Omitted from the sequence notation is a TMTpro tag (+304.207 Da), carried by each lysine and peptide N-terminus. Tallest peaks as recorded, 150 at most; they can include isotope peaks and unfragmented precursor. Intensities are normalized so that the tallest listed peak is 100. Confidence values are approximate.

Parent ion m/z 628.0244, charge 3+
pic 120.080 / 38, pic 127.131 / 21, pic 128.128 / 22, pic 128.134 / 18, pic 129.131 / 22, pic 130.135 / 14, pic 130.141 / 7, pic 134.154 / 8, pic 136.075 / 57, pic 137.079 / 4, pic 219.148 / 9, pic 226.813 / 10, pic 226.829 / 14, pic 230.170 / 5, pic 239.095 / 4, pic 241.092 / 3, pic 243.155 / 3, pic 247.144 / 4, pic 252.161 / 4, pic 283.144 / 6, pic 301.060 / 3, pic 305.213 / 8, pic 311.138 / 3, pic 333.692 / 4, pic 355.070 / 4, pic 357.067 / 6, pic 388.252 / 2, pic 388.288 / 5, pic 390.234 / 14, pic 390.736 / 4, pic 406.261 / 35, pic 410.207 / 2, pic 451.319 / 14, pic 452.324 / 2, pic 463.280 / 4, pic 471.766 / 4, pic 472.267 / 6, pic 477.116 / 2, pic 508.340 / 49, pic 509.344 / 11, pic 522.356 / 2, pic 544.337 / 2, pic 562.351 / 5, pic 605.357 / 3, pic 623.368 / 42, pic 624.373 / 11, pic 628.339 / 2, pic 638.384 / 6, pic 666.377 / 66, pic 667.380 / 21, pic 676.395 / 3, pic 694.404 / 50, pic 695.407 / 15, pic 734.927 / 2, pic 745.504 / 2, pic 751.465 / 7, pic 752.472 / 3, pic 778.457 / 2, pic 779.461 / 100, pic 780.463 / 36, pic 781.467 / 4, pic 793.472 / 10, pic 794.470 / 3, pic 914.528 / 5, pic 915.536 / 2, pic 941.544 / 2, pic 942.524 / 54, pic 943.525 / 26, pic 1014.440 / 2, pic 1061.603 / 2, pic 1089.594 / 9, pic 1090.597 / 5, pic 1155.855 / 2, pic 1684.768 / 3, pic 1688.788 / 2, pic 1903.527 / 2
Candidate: TPYLYFVADGK
Assignment confidence: 0.99
Could also be: none
Calculated mass: 1881.0533 Da
Mass error: -1.0 ppm
Explained intensity: 86%
Order not shown by the fragments: P2-Y3
Explained peaks:
| m/z | ion |
|---|---|
| 451.319 | y1+ +K |
| 508.340 | y2+ +G |
| 623.368 | y3+ +D |
| 694.404 | y4+ +A |
| 793.472 | y5+ +V |
| 406.261 | b1+ +T |
| 666.377 | b3+ +PY |
| 779.461 | b4+ +L |
| 942.524 | b5+ +Y |
| 1089.594 | b6+ +F |
| 605.357 | y3-H2O+ |
| 676.395 | y4-H2O+ |
| 638.384 | a3+ |
| 751.465 | a4+ |
| 914.528 | a5+ |
| 1061.603 | a6+ |
| 219.148 | int(FV-CO) |
| 247.144 | int(FV) |
| 283.144 | int(YF-CO) |
| 311.138 | int(YF) |
| 410.207 | int(YFV) |
| 120.080 | Imm-F |
| 136.075 | Imm-Y |
| 305.213 | cleaved tag |
| 127.131 | reporter ion |
| 128.128 | reporter ion |
| 128.134 | reporter ion |
| 129.131 | reporter ion |
| 130.135 | reporter ion |
| 130.141 | reporter ion |
| 134.154 | reporter ion |
| 137.079 | Imm-Y iso1 |
| 452.324 | y1+ iso1 |
| 509.344 | y2+ iso1 |
| 624.373 | y3+ iso1 |
| 667.380 | b3+ iso1 |
| 695.407 | y4+ iso1 |
| 752.472 | a4+ iso1 |
| 780.463 | b4+ iso1 |
| 781.467 | b4+ iso2 |
| 794.470 | y5+ iso1 |
| 915.536 | a5+ iso1 |
| 943.525 | b5+ iso1 |
| 1090.597 | b6+ iso1 |

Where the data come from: The digesting enzyme was trypsin. Data acquired on Orbitrap Fusion Lumos.